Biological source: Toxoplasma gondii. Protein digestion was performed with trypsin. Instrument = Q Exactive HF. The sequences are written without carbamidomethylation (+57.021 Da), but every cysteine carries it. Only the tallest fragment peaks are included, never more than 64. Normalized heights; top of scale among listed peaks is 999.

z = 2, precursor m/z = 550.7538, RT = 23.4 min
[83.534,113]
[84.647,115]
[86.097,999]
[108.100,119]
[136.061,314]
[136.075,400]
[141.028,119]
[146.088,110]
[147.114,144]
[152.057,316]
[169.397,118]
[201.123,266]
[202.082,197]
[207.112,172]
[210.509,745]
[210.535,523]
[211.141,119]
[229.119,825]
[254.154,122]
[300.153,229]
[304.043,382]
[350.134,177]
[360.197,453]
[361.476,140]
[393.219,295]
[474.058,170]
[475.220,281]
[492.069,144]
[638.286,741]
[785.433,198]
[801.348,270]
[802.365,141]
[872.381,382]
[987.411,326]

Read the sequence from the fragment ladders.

The uncharged mass of the precursor at m/z 550.7538 (2+) is 1099.493 Da.

y series from the C-terminal end, starting value H2O + H+ (19.018):
y(n) 360.197: +341.179 = an unresolved gap
y(n) 475.220: +115.023 = D
y(n) 638.286: +163.066 = Y
y(n) 801.348: +163.062 = Y
y(n) 872.381: +71.033 = A
y(n) 987.411: +115.030 = D
The whole peptide (MH+) lies 113.09 above the last y ion, matching L/I

For the b series, read from the N-terminus and start from a proton (1.007):
b2 229.119: +228.112 = perhaps D + L/I, or E + V, or M + P (order unknown)
b3 300.153: +71.034 = A

These singly charged ions give only part of the sequence: LDAYYD[341.179 Da]. L = Leu or Ile.

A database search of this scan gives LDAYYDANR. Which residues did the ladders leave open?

ANR accounts for the 341.179 gap (calc. 341.181).
Whole peptide: calculated 1099.493 Da, measured 1099.493.

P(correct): 0.99
Fragment annotation: {"86.097": "L/I immonium", "136.075": "Y immonium", "201.123": "a2+", "229.119": "b2+", "300.153": "b3+", "350.134": "int(DAY)", "360.197": "y3+", "475.220": "y4+", "638.286": "y5+", "801.348": "y6+", "872.381": "y7+", "987.411": "y8+"}